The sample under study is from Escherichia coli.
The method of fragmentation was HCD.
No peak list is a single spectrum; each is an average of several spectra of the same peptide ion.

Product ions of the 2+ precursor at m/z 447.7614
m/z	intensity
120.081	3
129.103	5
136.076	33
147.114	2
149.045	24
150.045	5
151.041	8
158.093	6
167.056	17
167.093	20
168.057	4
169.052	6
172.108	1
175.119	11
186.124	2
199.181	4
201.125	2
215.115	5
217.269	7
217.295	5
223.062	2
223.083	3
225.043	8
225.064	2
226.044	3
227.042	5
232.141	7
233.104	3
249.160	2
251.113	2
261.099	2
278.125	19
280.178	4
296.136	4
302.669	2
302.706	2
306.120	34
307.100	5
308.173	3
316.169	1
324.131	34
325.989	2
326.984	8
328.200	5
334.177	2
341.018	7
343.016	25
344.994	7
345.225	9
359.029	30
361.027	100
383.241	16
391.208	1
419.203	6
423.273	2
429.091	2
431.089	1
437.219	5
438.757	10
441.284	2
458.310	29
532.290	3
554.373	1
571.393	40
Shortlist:
1. EHGIILGR (confidence 80%)
2. EGHIILGR (confidence 20%)
Fragment ions (top candidate): 571.39 (y5); 324.13 (b3); 306.12 (b3-H2O); 458.31 (y4); 383.24 (y7++); 175.12 (y1); 438.76 (p-H2O++); 345.23 (y3); 232.14 (y2); 419.20 (b4-H2O); 158.09 (y1-NH3); 437.22 (b4); 215.12 (y2-NH3); 328.20 (y3-NH3); 296.14 (a3); 308.17 (internal HGI); 532.29 (b5-H2O); 441.28 (y4-NH3)